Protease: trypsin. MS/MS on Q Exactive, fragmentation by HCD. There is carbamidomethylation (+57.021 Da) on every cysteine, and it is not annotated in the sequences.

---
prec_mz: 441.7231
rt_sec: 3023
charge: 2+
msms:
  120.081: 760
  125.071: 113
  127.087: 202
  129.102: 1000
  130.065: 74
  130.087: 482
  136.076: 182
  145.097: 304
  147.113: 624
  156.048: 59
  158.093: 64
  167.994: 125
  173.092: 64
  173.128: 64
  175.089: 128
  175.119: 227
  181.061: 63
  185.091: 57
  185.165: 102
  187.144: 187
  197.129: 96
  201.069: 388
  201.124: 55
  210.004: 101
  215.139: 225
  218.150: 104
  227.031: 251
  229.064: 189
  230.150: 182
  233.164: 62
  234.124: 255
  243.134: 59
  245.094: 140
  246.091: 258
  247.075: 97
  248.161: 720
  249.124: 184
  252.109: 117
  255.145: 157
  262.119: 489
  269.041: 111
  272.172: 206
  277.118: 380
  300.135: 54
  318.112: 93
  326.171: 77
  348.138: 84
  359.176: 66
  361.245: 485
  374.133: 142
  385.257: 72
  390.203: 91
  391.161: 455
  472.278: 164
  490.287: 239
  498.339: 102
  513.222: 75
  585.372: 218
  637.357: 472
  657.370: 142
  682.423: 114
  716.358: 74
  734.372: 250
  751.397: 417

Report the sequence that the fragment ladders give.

The precursor is at m/z 441.7231, its charge is 2+, and its neutral mass is 881.432 Da.

y series read C-terminus first; origin at water plus a proton (19.018):
y1 147.113: +128.095 = K
y2 248.161: +101.048 = T
y3 361.245: +113.084 = L/I
y4 490.287: +129.042 = E
y5 637.357: +147.070 = F
y6 751.397: +114.040 = N
The last y ion falls 131.04 short of MH+, which corresponds to M

Calculated mass 881.432 Da; matched peptide MNFELTK. The ladders do not distinguish L from I.

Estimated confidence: very strong
Marked peaks: {"y1": 147.113, "y2": 248.161, "y3": 361.245, "y4": 490.287, "y5": 637.357, "y6": 751.397, "b2": 246.091, "y1-H2O": 129.102, "y1-NH3": 130.087, "y2-H2O": 230.150, "y4-H2O": 472.278, "y6-NH3": 734.372, "b2-NH3": 229.064, "int(FEL)": 390.203, "int(NFE)": 391.161, "imm(F)": 120.081}